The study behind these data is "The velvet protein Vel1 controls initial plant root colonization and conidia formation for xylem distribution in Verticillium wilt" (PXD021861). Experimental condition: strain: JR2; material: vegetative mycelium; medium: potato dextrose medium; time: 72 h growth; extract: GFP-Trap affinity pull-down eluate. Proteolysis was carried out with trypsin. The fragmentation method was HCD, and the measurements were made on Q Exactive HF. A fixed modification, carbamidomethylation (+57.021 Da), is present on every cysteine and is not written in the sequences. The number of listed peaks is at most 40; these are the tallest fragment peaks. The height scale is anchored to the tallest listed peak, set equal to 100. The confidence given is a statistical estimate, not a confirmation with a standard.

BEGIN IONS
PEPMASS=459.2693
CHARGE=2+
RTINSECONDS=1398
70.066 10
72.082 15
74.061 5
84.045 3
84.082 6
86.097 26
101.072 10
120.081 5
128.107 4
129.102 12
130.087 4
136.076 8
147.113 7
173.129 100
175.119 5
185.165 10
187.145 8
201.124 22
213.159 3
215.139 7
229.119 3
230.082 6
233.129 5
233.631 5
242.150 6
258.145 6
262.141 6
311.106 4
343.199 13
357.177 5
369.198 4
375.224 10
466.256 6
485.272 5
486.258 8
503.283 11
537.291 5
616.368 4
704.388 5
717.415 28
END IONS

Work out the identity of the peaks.
y1	147.113
y2	262.141
y3	375.224
y4	503.283
y5	616.368
y6	717.415
b2	201.124
y1-H2O	129.102
y1-NH3	130.087
y4-H2O	485.272
y4-NH3	486.258
a1	74.061
a2	173.129
int. TI-CO	187.145
int. TI	215.139
int. LD	229.119
int. IQ	242.150
int. TIQ	343.199
int. QLD	357.177
imm(V)	72.082
imm(Q-NH3)	84.045
imm(K-NH3)	84.082
imm(L/I)	86.097
imm(Q)	101.072

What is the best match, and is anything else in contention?
#1 TVTIQLDK: confident

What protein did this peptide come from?
Nuclear movement protein nudC (BJF96_g841, A0A2J8EES7), residues 98 to 105.